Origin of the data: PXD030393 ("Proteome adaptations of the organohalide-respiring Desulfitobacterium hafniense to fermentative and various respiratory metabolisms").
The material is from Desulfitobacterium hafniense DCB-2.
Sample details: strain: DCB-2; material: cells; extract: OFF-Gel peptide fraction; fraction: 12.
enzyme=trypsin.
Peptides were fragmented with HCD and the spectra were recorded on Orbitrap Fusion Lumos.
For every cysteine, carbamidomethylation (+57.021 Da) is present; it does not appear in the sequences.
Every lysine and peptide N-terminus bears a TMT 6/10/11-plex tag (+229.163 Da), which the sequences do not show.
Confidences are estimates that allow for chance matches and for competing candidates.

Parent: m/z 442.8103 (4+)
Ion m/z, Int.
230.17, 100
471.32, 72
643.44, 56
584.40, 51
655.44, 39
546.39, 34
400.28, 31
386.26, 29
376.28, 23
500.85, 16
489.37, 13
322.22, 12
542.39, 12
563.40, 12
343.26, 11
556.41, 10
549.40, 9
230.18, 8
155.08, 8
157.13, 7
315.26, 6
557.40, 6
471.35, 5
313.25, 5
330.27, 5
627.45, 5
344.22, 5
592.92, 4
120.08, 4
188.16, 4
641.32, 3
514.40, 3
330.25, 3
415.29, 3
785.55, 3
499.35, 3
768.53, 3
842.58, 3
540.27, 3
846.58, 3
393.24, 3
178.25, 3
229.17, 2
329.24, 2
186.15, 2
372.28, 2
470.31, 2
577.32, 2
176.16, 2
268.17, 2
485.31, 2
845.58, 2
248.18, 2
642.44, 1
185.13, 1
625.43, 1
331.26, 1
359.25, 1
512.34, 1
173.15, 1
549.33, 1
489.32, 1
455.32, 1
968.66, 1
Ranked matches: {"LGALAIKPGLK": "99%"}
PTMs: only the fixed ones; Calculated monoisotopic mass: 1767.1955 Da; Mass error: +9.4 ppm; Bond coverage: 10 of 10; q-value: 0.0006; Precursor neutral mass: 1767.212 Da
Annotation:
| m/z | ion |
|---|---|
| 376.28 | y1 |
| 489.37 | y2 |
| 546.39 | y3 |
| 643.44 | y4 |
| 322.22 | y4++ |
| 500.85 | y5++ |
| 557.40 | y6++ |
| 592.92 | y7++ |
| 343.26 | b1 |
| 400.28 | b2 |
| 471.32 | b3 |
| 584.40 | b4 |
| 655.44 | b5 |
| 768.53 | b6 |
| 563.40 | b7++ |
| 359.25 | y1-NH3 |
| 471.35 | y2-H2O |
| 625.43 | y4-H2O |
| 315.26 | a1 |
| 372.28 | a2 |
| 556.41 | a4 |
| 627.45 | a5 |
| 155.08 | internal PG |
| 157.13 | internal AL-CO |
| 185.13 | internal AL |
| 268.17 | internal PGL |
| 455.32 | internal KP |
| 512.34 | internal KPG |
| 542.39 | internal AIK |
| 230.17 | intact tag |